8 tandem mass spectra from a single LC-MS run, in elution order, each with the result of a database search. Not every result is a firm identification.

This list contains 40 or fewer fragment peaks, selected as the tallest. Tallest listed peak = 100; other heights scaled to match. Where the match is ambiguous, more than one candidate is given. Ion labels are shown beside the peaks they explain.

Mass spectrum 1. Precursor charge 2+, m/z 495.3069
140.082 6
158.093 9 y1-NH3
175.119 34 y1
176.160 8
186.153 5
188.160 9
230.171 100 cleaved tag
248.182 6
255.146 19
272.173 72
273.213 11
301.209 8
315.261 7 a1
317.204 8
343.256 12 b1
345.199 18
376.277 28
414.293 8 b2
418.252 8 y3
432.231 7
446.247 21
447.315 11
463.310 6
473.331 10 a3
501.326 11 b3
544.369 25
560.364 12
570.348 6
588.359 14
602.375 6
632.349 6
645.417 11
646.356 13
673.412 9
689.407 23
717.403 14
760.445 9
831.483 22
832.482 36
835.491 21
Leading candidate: (+229.16)-IASASRR (confidence 0.50) or (+229.16)-ASISARR (confidence 0.10) or something else (confidence 0.40)
The fragments do not clearly separate these candidates.

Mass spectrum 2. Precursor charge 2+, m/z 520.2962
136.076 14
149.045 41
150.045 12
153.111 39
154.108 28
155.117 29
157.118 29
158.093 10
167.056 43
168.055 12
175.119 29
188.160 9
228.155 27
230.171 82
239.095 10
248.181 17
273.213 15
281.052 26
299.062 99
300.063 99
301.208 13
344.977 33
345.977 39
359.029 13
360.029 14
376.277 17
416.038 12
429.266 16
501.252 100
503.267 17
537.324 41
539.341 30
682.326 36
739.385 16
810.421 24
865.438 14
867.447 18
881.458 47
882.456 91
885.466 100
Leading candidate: no peptide assigned

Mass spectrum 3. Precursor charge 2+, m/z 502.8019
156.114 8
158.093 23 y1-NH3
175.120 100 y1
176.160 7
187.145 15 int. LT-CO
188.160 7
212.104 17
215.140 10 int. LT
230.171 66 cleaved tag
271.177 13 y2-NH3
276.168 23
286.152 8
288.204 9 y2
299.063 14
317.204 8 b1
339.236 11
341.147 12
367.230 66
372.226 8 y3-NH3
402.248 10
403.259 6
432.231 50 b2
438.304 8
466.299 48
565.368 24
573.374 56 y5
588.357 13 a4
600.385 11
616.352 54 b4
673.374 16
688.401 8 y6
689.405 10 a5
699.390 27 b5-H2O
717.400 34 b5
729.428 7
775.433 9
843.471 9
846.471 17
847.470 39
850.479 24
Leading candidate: (+229.16)-SDALTLR (confidence 0.75) or something else (confidence 0.25)
Further peaks fit a co-eluting peptide: (+229.16)-HVVPNEVVVQR/3 at m/z 502.30, with y3 402.248, b2 466.299, b3 565.368, y5 600.385, y6 729.428, y7 843.471

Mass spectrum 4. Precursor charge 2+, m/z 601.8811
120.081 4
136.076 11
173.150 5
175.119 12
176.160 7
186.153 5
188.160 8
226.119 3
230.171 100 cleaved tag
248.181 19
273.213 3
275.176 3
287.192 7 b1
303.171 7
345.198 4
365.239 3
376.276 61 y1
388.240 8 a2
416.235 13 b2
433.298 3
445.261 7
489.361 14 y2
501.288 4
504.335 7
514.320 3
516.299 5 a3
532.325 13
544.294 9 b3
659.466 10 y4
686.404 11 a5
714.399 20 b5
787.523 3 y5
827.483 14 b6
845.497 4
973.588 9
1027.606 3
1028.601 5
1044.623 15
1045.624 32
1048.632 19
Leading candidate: (+229.16)-GEQGLLK(+229.16) (confidence 0.60) or something else (confidence 0.40)

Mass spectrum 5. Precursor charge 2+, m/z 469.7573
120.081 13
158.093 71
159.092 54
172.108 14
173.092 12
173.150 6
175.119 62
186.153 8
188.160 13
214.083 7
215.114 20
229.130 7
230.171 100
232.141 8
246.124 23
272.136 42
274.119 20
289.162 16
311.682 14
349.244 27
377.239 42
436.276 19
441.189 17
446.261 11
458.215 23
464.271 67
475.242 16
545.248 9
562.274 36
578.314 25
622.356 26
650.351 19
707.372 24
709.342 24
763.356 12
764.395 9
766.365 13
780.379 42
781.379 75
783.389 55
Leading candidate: unknown

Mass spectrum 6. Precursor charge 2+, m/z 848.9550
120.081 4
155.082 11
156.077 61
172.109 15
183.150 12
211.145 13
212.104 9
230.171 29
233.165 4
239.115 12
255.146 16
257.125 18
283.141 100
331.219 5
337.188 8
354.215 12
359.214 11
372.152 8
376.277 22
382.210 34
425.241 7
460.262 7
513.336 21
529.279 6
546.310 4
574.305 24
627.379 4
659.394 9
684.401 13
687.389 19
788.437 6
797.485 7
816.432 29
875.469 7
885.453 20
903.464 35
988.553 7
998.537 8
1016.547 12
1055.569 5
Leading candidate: unassigned

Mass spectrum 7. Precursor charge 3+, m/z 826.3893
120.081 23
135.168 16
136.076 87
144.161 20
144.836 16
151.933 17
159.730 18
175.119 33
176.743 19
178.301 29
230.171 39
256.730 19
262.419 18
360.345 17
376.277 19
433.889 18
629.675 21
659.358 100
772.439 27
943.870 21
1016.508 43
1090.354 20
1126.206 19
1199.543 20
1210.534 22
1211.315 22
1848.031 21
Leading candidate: unknown

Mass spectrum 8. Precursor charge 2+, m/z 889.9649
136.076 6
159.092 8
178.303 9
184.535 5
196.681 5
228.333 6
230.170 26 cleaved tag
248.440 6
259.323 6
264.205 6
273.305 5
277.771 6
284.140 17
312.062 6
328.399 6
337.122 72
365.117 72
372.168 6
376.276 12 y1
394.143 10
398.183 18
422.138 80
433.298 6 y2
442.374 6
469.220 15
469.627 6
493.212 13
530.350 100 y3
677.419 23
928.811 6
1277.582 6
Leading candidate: (+42.01)-MDSASQRRFQPGK(+229.16) (confidence 0.60) or something else (confidence 0.40)

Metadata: Organism: Mus musculus. Sample details: material: spinal cord, Triton X-100 insoluble fraction; extract: 0.5% Triton X-100 insoluble fraction. Digestion: trypsin. Acquisition was done on Orbitrap Fusion Lumos.